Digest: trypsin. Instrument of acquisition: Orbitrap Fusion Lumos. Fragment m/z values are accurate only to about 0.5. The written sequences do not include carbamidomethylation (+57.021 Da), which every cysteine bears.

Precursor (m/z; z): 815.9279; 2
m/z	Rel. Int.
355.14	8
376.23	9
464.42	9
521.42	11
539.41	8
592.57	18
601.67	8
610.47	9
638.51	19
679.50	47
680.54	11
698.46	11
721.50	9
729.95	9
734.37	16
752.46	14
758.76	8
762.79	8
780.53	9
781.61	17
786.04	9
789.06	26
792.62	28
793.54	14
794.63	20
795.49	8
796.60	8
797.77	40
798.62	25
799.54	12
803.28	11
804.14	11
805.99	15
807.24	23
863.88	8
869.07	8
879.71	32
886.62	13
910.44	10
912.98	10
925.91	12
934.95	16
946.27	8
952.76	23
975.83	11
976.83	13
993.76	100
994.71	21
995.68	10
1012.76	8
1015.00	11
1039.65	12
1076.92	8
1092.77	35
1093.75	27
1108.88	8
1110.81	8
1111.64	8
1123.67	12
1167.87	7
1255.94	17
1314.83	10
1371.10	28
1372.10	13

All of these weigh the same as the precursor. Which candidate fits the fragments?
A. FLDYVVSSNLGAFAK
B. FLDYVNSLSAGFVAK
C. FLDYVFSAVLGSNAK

Which one? B, FLDYVNSLSAGFVAK.

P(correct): 99%
Matched peaks: y10 (993.76); y7 (679.50); y11 (1092.77); y9 (879.71); y8 (792.62); parent-H2O^2 (807.24); b8 (952.76); y10 13C (994.71); b5 (638.51); y6 (592.57); y12 (1255.94); y8 13C (793.54); b6 (752.46); b9 (1039.65); b4-H2O or y5 (521.42); y7 13C (680.54); b12 (1314.83); a5 (610.47); y4 (464.42); b4 (539.41); b10 (1110.81); b11 (1167.87)